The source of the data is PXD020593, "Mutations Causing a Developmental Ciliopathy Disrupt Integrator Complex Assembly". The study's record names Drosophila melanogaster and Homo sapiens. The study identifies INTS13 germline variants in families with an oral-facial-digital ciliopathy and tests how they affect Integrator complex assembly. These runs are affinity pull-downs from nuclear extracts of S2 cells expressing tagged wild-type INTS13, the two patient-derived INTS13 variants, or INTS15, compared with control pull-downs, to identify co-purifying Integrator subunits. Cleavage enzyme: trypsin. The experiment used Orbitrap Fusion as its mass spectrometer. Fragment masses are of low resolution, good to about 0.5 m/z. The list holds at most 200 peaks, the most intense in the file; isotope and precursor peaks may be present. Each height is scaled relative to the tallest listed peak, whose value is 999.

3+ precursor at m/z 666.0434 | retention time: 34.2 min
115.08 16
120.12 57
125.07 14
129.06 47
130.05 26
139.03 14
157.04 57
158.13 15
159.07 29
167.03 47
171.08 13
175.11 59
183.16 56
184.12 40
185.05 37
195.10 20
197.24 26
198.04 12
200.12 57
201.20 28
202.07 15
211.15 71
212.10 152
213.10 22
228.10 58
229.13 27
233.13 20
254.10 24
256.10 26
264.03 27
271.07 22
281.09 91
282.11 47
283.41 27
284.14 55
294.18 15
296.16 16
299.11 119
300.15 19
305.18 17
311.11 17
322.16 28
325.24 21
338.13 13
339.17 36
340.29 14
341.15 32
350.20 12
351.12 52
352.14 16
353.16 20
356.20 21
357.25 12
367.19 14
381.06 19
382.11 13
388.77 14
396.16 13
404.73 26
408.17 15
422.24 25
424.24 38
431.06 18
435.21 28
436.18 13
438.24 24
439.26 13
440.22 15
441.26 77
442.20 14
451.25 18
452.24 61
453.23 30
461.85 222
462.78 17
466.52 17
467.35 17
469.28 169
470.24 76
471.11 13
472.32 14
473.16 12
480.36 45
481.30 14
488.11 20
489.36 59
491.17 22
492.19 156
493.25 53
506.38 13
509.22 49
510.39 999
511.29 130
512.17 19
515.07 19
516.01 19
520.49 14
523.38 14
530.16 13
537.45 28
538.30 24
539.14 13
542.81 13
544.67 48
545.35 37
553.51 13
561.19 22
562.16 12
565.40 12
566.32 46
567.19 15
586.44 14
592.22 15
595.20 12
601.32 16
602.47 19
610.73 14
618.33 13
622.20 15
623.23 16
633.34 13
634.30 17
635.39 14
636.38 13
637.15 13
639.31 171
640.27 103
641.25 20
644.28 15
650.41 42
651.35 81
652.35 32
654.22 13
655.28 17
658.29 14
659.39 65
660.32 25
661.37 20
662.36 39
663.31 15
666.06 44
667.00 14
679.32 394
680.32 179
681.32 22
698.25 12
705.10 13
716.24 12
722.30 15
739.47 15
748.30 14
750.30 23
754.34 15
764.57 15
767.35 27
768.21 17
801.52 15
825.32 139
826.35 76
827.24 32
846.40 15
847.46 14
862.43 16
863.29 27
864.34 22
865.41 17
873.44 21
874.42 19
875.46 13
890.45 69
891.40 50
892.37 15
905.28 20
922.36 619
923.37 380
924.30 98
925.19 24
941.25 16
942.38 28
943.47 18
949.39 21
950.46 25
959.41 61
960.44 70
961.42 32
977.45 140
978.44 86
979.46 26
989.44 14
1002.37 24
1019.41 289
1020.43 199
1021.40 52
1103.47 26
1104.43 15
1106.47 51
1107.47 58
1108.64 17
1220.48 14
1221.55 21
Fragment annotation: 322.16 = y2, 435.21 = y3, 492.19 = y4, 639.31 = y5, 825.32 = y6, 922.36 = y7, 461.85 = y7²⁺, 1019.41 = y8, 510.39 = y8²⁺, 1106.47 = y9, 356.20 = b3, 469.28 = b4, 566.32 = b5, 890.45 = b8, 977.45 = b9, 157.04 = y1-H2O, 662.36 = b6-NH3, 651.35 = a6, 679.32 = b6 or b12²⁺, 159.07 = imm W, 493.25 = y4 M+1, 567.19 = b5 M+1, 663.31 = b6-NH3 M+1, 826.35 = y6 M+1, 891.40 = b8 M+1, 923.37 = y7 M+1, 978.44 = b9 M+1, 1020.43 = y8 M+1
First choice: KLNIPLPNSPPWFGIFR (near certain)
Formula: C98H146N24O21; Share of listed intensity explained: 48%; Bond coverage: 11 of 16; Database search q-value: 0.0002; Order taken from the database: K1-N3, L6-N8, F16-R17